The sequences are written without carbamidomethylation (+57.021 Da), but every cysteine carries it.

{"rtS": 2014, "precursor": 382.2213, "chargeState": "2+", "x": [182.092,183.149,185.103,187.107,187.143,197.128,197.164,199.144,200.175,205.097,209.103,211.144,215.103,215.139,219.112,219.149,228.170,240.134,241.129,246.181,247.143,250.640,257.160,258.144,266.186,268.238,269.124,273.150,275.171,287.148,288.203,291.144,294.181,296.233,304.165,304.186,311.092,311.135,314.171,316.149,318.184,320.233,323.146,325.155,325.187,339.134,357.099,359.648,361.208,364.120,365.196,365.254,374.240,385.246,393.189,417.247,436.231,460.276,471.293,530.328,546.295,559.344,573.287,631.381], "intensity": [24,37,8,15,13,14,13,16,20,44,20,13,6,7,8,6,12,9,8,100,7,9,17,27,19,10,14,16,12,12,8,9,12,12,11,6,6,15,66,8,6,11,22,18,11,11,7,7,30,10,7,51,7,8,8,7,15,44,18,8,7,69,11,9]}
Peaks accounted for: 246.181 y(2), 559.344 y(5), 314.171 int VVD, 205.097 b(2), 460.276 y(4), 361.208 y(3), 228.170 y(2)-H2O, 304.165 b(3)
Top hit: GFVVDVK
Confidence in the match: 80%
Precursor neutral mass: 762.428 Da

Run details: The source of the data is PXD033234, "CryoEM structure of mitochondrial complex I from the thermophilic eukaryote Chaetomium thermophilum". Organism: Thermochaetoides thermophila. Experimental condition: material: purified mitochondrial complex I. The sample was digested using trypsin. Mass spectrometer Orbitrap Fusion Lumos, fragmentation HCD.